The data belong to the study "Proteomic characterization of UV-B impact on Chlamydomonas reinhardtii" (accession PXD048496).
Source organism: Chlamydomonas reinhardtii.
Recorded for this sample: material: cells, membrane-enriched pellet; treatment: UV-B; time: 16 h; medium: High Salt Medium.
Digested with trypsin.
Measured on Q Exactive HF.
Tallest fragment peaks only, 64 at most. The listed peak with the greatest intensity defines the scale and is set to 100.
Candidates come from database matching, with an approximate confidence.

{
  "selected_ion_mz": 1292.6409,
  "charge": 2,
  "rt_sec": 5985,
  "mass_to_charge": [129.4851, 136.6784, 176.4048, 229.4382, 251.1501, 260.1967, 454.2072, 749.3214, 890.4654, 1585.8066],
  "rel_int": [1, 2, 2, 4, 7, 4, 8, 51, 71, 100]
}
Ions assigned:
b2 251.15
y2 260.20
y8 890.47
y15 1585.81
Sequence: LHPGGQFFDPLGLAEDPDAFAELK (prob. 0.60); other (prob. 0.40)
Neutral mass: 2583.267 Da